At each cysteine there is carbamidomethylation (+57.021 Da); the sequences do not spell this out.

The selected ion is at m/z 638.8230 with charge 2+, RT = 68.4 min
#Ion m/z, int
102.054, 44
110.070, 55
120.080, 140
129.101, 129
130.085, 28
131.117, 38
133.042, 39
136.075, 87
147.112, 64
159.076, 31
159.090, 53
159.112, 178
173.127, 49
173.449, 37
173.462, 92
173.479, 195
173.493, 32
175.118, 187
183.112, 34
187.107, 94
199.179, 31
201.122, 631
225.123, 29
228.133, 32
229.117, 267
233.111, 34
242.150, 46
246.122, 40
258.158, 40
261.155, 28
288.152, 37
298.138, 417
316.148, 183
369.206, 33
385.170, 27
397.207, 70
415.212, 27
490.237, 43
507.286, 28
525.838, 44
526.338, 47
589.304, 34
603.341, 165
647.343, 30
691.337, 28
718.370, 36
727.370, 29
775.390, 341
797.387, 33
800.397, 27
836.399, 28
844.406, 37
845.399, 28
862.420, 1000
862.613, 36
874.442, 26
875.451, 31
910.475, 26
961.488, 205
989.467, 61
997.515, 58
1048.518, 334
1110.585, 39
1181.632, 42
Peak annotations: 862.420 [y8], 201.122 [a2], 298.138 [b3-H2O], 775.390 [y7], 1048.518 [y10], 229.117 [b2], 961.488 [y9], 175.118 [y1], 316.148 [b3], 159.112 [int SV-CO], 603.341 [y5], 187.107 [int SV], 397.207 [b4-H2O], 288.152 [a3], 844.406 [y8-H2O], 718.370 [y6], 845.399 [y8-NH3], 415.212 [b4]
Putative IDs: {"DLSVSGDSLLDR": 0.99}
PTMs: none | Theoretical neutral mass: 1275.6307 Da | Mass error: +0.6 ppm | Matched intensity: 66% | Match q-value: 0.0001 | Order not fixed by the main ion series: D1-L2, S8-D11

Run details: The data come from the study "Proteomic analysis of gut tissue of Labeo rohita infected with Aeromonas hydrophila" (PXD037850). Species: Labeo rohita. Experimental condition: material: intestine tissue; treatment: vehicle (PBS injection); time: 48 hours post infection. Protein cleavage by trypsin. These are HCD spectra acquired on Orbitrap Fusion.